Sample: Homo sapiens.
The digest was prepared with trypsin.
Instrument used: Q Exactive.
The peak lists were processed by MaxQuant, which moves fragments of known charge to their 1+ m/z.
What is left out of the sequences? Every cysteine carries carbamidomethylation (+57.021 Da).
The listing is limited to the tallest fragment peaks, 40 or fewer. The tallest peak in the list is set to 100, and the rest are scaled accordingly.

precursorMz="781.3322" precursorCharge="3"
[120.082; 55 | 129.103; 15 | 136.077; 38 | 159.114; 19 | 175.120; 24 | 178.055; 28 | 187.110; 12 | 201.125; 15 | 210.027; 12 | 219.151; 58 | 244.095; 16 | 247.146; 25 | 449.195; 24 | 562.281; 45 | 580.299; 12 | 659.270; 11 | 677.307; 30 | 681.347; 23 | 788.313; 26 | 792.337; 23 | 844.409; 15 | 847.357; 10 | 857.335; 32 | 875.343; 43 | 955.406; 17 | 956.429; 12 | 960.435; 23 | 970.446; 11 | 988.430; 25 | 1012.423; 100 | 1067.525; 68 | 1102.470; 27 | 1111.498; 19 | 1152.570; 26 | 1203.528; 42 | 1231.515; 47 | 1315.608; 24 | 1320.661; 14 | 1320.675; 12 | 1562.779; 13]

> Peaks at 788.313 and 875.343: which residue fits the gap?
gap=87.030; residue=serine (S); residue mass=87.032

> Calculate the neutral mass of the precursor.
2340.975 Da; that is (m/z − 1.00728) times 3.

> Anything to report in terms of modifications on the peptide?
No modifications to list.

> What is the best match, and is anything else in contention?
REDEEESLNEVGYDDIGGCR
Chance of being right: 99%

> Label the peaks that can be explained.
{"y9+": 1012.423, "b10+": 1231.515, "y5+": 562.281, "b7+": 875.343, "a10+": 1203.528, "imm Y": 136.077, "b7-H2O+": 857.335, "y6+": 677.307, "b9+": 1102.470, "b6+": 788.313, "b8+": 988.430, "y1+": 175.120, "y4+": 449.195, "y7+": 792.337, "a8+": 960.435, "y10+": 1111.498, "y8+": 955.406, "internal NE": 244.095, "internal SL": 201.125, "b5+": 659.270}

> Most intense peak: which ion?
It is y9+ at m/z 1012.423: the last 9 residues (GYDDIGGCR), charge 1+.

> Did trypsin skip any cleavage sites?
The enzyme failed to cut after R1, giving a count of 1.